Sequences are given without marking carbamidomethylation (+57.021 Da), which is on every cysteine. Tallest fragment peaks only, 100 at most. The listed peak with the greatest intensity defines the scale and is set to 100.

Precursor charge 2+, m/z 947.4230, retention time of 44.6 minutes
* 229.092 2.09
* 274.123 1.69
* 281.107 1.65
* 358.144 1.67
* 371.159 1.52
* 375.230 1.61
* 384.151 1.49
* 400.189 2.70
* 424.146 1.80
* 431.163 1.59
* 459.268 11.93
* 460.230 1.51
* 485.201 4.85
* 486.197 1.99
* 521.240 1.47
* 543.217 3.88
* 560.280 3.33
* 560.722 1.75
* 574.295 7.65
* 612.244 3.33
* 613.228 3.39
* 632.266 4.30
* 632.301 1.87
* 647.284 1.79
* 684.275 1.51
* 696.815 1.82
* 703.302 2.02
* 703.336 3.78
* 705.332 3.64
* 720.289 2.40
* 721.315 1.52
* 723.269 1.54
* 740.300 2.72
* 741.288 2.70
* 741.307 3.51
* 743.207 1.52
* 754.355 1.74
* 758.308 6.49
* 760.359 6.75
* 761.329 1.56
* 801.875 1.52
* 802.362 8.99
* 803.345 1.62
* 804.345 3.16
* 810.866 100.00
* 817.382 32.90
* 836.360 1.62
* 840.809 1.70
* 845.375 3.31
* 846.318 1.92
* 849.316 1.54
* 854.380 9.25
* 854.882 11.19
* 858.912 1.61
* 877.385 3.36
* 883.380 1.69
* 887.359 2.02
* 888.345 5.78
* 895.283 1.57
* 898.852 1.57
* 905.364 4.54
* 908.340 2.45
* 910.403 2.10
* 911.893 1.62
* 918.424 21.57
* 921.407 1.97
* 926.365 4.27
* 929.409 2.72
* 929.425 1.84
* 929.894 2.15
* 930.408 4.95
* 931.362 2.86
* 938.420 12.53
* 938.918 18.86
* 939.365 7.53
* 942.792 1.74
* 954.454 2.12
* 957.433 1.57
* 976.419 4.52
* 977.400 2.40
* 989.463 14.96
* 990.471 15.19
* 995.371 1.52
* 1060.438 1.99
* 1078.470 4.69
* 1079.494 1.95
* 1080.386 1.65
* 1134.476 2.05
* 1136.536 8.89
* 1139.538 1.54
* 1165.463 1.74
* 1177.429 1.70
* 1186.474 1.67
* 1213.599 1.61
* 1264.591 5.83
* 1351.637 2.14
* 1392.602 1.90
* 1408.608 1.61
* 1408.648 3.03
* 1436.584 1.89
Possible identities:
- WSPDGSQFATGGEDGQVR [confident]
Chemical formula: C80H116N24O30
Monoisotopic mass: 1892.8289 Da
Error: +1.3 ppm
Bond coverage: 13 of 17
Observed mass: 1892.831 Da
Identified fragments:
274.12  b(2)
459.27  y(4)
485.20  int PDGSQ
486.20  b(4)
543.22  b(5)
574.30  y(5)
612.24  b(6)-H2O
632.27  int PDGSQF
703.34  y(6)
740.30  b(7)-H2O
741.29  b(7)-NH3
758.31  b(7)
760.36  y(7)
802.36  y(16)-NH3++
810.87  y(16)++
817.38  y(8)
845.38  y(17)-H2O++
854.38  y(17)++
854.88  y(17)++ M+1
887.36  b(8)-H2O
888.35  b(8)-NH3
918.42  y(9)
938.42  parent-H2O++
938.92  parent-NH3++
976.42  b(9)
989.46  y(10)
990.47  y(10) M+1
1060.44  b(10)-NH3
1134.48  b(11)
1136.54  y(11)
1264.59  y(12)
1351.64  y(13)
1408.65  y(14)

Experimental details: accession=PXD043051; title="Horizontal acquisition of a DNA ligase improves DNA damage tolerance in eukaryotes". organism=Adineta vaga. Conditions of this sample: material: whole animal soluble protein extract. The proteins had been digested by trypsin. Data were collected on timsTOF Pro.